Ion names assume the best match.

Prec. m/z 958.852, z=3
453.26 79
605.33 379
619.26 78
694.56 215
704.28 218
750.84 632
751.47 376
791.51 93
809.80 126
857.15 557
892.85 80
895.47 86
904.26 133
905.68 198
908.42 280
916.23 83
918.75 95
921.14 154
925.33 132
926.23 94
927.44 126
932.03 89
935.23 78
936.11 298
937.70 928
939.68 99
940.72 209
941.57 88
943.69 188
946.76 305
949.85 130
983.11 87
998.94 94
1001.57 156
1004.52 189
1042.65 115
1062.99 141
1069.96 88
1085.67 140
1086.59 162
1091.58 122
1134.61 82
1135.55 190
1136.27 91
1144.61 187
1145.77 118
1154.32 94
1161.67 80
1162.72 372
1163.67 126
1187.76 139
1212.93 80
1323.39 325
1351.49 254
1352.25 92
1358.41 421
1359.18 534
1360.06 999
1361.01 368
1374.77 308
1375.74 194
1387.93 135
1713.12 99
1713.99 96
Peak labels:
1001.57: y6
1187.76: y8
1387.93: y10
694.56: y10 2+
1713.12: y13
857.15: y13 2+
892.85: y14 2+
936.11: y15 2+
1042.65: y18 2+
1135.55: y20 2+
605.33: b4
704.28: b5
791.51: b6
905.68: b8
453.26: b8 2+
1004.52: b9
1091.58: b10
1162.72: b11
1374.77: b13
937.70: b18 2+
1062.99: b20 2+
1212.93: b23 2+
1144.61: b11-H2O
1154.32: b22-H2O 2+
750.84: y4 or y11 2+
1145.77: b11-H2O isotope
1163.67: b11 isotope
1375.74: b13 isotope
1713.99: y13 isotope
Likeliest peptide: (+304.21)-GGADVSGGVSAPDISLGEGH(+57.02)LSVK(+304.21) (confidence 0.70)
Neutral mass: 2873.534 Da

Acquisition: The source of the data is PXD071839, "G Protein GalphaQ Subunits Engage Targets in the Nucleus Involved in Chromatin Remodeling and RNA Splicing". Taxon: Homo sapiens. The sample: strain: HEK293A; material: cells; extract: streptavidin pulldown of biotinylated proteins; multiplexed conditions: Galphaq(Q209L)-TurboID, Galphaq(wild type)-TurboID, TurboID-CaaX control. Digest: trypsin. Instrument: Orbitrap Fusion, CID. Expect fragment mass errors of up to 0.5 m/z.